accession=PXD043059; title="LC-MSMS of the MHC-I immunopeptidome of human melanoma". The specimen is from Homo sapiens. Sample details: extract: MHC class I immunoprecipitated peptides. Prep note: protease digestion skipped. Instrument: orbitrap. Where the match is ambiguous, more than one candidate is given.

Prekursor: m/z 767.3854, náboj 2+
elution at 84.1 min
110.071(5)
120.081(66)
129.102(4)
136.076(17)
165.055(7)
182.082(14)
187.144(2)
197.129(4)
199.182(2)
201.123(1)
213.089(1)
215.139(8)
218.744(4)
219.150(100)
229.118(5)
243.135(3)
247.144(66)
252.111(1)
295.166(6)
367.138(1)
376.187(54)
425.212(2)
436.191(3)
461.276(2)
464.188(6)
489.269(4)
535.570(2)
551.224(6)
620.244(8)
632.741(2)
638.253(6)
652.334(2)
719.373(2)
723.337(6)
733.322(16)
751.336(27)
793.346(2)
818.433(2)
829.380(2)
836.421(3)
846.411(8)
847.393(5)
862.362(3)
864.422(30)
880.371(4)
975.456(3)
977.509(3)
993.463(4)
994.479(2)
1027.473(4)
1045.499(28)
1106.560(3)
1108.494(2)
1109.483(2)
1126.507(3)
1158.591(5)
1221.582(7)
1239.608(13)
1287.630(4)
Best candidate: FVELPDNHSSLIY - 0.99
Modifications: none
Molecular formula: C71H104N16O22
Theoretical neutral mass: 1532.7511 Da
Error: +3.3 ppm
Explained intensity: 73%
Backbone bonds with an ion: 7 of 12
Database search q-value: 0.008
Measured neutral mass: 1532.756 Da
Order not fixed by the main ion series: F1-V2, P5-N7, H8-S10
Explained peaks:
immonium H: 110.071
immonium F: 120.081
immonium Y: 136.076
y(1): 182.082
internal SL: 201.123
internal PD: 213.089
internal EL-CO: 215.139
a(2): 219.150
internal VE: 229.118
internal EL: 243.135
b(2): 247.144
internal NH: 252.111
y(2): 295.166
internal DNH: 367.138
b(3): 376.187
a(4): 461.276
internal PDNH: 464.188
b(4): 489.269
internal PDNHS: 551.224
internal PDNHSS: 638.253
y(6): 719.373
y(9)-H2O: 1027.473
y(9): 1045.499
b(10)-H2O: 1108.494
b(10)-NH3: 1109.483
b(10): 1126.507
y(10): 1158.591
b(11)-H2O: 1221.582
b(11): 1239.608
y(11): 1287.630